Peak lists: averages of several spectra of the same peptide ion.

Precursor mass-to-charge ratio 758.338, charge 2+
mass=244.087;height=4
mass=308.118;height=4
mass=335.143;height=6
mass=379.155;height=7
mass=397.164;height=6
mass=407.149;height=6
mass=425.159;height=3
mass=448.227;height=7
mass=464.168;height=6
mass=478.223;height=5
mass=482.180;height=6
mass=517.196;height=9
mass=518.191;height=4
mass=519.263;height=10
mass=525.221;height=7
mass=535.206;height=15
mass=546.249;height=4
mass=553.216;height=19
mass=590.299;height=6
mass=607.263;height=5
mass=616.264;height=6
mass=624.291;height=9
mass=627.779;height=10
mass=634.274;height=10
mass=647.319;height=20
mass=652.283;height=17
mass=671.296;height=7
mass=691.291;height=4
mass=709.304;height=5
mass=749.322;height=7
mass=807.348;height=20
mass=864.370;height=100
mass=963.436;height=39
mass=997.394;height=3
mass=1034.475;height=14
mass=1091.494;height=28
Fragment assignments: 335.143 -> y2+ +C(+57.02)R; 448.227 -> y3+ +L; 519.263 -> y4+ +A; 590.299 -> y5+ +A; 647.319 -> y6+ +G; 807.348 -> y7+ +C(+57.02); 864.370 -> y8+ +G; 963.436 -> y9+ +V; 1034.475 -> y10+ +A; 1091.494 -> y11+ +G; 546.249 -> y11++; 627.779 -> y12++ +Y; 671.296 -> y13++ +S; 425.159 -> b4+; 482.180 -> b5+ +G; 553.216 -> b6+ +A; 652.283 -> b7+ +V; 709.304 -> b8+ +G; 997.394 -> b11+ +C(+57.02)GA; 244.087 -> b3-H2O+; 407.149 -> b4-H2O+; 464.168 -> b5-H2O+; 535.206 -> b6-H2O+; 634.274 -> b7-H2O+; 691.291 -> b8-H2O+; 397.164 -> a4+; 525.221 -> a6+; 624.291 -> a7+; 749.322 -> parent-H2O++; 308.118 -> internal SYG; 379.155 -> internal SYGA
Possible sequences:
- SSSYGAVGC(+57.02)GAALC(+57.02)R - 99%
Elemental formula: C60H98N20O22S2; Bond coverage: 12 of 14; Residues whose order the peaks leave open: C14-R15

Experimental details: This sample is of Zea mays origin. For these spectra the fragmentation method was CID.